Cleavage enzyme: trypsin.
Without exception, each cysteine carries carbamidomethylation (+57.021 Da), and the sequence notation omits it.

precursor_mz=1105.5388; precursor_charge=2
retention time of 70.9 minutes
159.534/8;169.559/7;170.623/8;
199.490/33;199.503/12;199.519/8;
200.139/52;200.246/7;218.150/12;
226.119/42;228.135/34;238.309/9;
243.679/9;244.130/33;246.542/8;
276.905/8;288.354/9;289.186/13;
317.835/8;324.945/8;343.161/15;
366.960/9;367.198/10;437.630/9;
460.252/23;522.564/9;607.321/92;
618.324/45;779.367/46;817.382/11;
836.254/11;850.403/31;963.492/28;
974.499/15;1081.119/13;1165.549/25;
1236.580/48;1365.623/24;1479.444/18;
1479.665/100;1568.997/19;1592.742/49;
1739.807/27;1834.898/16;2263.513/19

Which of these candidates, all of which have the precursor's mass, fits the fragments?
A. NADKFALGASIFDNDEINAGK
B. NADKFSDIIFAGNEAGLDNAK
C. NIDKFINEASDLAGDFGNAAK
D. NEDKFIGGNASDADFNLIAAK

Chosen: C (NIDKFINEASDLAGDFGNAAK).

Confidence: high, 99%
Marked peaks: 1479.665 y15; 607.321 y6; 200.139 a2; 1592.742 y16; 1236.580 y13; 779.367 y8; 618.324 b5; 228.135 b2; 244.130 DK internal; 850.403 y9; 963.492 y10; 1739.807 y17; 1165.549 y12; 1365.623 y14; 460.252 y5; 974.499 b8; 343.161 b3; 289.186 y3; 218.150 y2